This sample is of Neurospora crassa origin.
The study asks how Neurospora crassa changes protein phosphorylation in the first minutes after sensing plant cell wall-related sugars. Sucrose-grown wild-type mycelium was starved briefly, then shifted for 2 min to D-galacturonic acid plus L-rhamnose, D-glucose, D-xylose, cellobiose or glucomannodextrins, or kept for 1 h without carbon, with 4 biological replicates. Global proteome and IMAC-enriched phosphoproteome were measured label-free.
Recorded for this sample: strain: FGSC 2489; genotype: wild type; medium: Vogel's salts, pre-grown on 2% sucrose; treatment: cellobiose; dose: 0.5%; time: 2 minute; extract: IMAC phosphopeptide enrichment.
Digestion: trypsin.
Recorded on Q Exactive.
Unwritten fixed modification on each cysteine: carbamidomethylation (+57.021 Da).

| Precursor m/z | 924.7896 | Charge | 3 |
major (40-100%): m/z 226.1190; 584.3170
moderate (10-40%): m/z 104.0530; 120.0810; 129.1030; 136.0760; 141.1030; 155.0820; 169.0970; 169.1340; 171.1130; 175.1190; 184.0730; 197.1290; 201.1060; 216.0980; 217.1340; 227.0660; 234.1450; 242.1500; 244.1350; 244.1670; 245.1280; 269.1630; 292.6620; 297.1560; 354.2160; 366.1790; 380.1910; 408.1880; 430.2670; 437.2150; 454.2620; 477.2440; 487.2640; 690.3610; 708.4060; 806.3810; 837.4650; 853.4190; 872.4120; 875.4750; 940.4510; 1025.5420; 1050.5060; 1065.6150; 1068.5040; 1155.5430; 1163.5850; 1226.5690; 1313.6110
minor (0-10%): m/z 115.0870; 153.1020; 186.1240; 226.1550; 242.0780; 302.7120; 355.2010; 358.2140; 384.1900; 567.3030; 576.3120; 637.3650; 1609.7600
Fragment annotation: imm(F) at 120.0810, imm(Y) at 136.0760, b2-NH3+ at 169.0970, y1+ at 175.1190, b2+ at 186.1240, internal GAS at 216.0980, internal PAG at 226.1190, internal PAGA at 297.1560, b4-H2O+ at 354.2160, b4-NH3+ at 355.2010, internal PFL at 358.2140, internal PAGAS at 384.1900, y4+ at 477.2440, y5+ at 576.3120, b7-H3PO4+ at 637.3650, y6+ at 690.3610, b8-H3PO4+ at 708.4060, b8+ at 806.3810, y7+ at 853.4190, y8+ at 940.4510, b10+ at 1050.5060, b11-H3PO4+ at 1065.6150, y9+ at 1068.5040, y10+ at 1155.5430, b11+ at 1163.5850, y11+ at 1226.5690, y12+ at 1313.6110, y16+ at 1609.7600
Best match: KGSVPS(ph)VAPFLPAGASASQSYNVNSTR
Estimated confidence: uncertain, 55%
Close rivals: KGS(ph)VPSVAPFLPAGASASQSYNVNSTR [outside chance, 35%]
Positional isomers that this scan does not fully resolve.
Protein match: Cytokinesis inhibitor byr4 (NCU01584, V5IR46); Protein positions: 618-644